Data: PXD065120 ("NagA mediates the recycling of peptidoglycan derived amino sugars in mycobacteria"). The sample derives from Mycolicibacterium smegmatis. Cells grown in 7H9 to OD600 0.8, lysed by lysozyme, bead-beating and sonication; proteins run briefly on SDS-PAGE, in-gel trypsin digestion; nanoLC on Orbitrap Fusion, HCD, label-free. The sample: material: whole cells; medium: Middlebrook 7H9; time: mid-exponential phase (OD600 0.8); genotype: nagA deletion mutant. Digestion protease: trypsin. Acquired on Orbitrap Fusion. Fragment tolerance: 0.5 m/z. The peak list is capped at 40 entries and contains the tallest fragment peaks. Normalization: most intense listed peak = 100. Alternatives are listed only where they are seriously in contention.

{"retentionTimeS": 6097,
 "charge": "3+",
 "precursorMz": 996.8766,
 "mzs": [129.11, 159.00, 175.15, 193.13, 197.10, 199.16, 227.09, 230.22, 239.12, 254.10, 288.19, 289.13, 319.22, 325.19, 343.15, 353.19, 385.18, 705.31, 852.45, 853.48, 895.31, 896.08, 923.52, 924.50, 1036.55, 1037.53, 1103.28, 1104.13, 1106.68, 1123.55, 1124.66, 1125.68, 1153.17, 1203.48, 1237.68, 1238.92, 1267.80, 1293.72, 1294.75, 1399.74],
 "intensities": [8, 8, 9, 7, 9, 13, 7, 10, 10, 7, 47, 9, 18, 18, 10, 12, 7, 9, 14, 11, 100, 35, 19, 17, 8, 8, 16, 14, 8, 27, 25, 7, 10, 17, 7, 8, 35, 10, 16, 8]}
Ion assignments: 895.31 y16++, 288.19 y2, 1123.55 y9, 325.19 b3-H2O, 1203.48 y22++, 1103.28 y20++, 343.15 b3, 1293.72 b25++, 175.15 y1, 197.10 b2-H2O, 1106.68 y9-NH3, 159.00 W immonium, 1238.92 y23++, 385.18 y3-H2O, 193.13 y3-H2O++
Suggested sequence: LTQIGATVTEADPGVLTVVPPSWRPDLR 0.90
Molecular formula: C134H218N36O41 | Calculated monoisotopic mass: 2987.6080 Da | Share of listed intensity explained: 47% | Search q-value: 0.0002 | Protein's organism: Mycolicibacterium smegmatis | Measured neutral mass: 2987.608 Da | Stretches of unproven order: L1-Q3, I4-G5, T7-V8, T9-D12, P13-V19, P20-P25